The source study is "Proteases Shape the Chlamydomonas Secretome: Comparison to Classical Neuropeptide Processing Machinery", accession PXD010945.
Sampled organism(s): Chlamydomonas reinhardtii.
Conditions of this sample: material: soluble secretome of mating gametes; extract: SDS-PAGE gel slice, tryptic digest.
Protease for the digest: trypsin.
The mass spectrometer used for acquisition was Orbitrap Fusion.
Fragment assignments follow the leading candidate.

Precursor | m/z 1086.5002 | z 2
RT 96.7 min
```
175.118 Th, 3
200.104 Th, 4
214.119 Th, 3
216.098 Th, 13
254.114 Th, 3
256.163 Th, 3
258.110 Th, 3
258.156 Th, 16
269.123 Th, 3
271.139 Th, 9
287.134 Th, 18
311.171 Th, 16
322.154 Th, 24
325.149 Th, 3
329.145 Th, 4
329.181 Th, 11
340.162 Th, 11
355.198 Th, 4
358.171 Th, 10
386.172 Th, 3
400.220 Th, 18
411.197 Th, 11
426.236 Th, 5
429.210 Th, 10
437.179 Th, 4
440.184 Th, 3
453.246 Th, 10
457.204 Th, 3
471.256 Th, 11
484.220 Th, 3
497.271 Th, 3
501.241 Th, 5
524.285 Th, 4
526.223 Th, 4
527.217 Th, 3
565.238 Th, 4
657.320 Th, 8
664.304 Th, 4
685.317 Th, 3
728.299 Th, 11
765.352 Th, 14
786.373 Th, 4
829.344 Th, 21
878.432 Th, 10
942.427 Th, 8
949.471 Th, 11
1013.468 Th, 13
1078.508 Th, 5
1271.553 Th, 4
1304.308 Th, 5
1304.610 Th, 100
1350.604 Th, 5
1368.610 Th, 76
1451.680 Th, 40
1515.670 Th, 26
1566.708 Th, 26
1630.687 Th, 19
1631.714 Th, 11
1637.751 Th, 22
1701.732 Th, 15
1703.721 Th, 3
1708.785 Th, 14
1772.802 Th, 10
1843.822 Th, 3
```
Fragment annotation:
y1 +R: 175.118
y2 +M[Oxidation]: 322.154
y3 +D: 437.179
y4 +Q: 565.238
y5 +Y: 728.299
y6 +T: 829.344
y7 +L: 942.427
y8 +A: 1013.468
y10 +EE: 1271.553
y11 +P: 1368.610
y12 +F: 1515.670
y13 +D: 1630.687
y14 +A: 1701.732
y15 +A: 1772.802
y16 +A: 1843.822
b3 +LSQ: 329.181
b4 +A: 400.220
b5 +A: 471.256
b7 +AD: 657.320
y2-CH4SO: 258.156
y4-CH4SO: 501.241
y5-CH4SO: 664.304
y6-CH4SO: 765.352
y7-CH4SO: 878.432
y8-CH4SO: 949.471
y9-CH4SO: 1078.508
y11-CH4SO: 1304.610
y11-H2O: 1350.604
y12-CH4SO: 1451.680
y13-CH4SO: 1566.708
y15-CH4SO: 1708.785
b3-H2O: 311.171
b5-H2O: 453.246
b6-H2O: 524.285
b8-H2O: 786.373
QA internal: 200.104
AAA internal: 214.119
SQ internal: 216.098
AAD internal: 258.110
SQA-H2O internal: 269.123
QAA internal: 271.139
SQA internal: 287.134
AAAD internal: 329.145
SQAA internal: 358.171
Possible peptides:
* LSQAAADFPEEALTYQDM[Oxidation]R	near certain, 99%
Theoretical neutral mass: 2170.9841 Da; Intensity explained: 85%; Bond coverage: 15 of 18; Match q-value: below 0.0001; Species: Chlamydomonas reinhardtii; Precursor neutral mass: 2170.986 Da